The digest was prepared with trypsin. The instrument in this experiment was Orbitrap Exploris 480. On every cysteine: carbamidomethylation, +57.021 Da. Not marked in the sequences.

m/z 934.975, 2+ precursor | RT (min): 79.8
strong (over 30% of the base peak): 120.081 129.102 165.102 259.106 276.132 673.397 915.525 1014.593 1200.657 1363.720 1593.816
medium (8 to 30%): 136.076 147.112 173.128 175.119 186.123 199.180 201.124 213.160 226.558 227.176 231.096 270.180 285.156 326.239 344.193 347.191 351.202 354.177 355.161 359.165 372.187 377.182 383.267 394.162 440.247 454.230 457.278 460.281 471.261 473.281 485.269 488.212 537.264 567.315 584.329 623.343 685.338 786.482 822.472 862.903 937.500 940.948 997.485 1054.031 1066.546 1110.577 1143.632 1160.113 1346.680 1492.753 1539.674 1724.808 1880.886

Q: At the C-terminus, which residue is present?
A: Arginine, written R.

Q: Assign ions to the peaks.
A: 120.081 [imm(F)], 136.076 [imm(Y)], 175.119 [y1], 231.096 [internal TE], 259.106 [b2-NH3], 276.132 [b2], 285.156 [internal VNA], 377.182 [b3], 394.162 [internal TEY], 473.281 [y4], 488.212 [b4-H2O], 673.397 [y6], 786.482 [y7], 915.525 [y8], 1014.593 [y9], 1143.632 [y10], 1200.657 [y11], 1363.720 [y12], 1492.753 [y13], 1593.816 [y14]

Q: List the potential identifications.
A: FQTEYGEVEITVNAIR
Certainty: near certain, 99%
Probably mixed in: ISNGLVILLGVGKDDNEEDAKYLAEK (3+), giving 147.112 [y1], 201.124 [b2], 347.191 [y3], 372.187 [b4], 485.269 [b5], 623.343 [y5], 822.472 [y7], 937.500 [y8], 1066.546 [y9], 1539.674 [y13], 1880.886 [y17]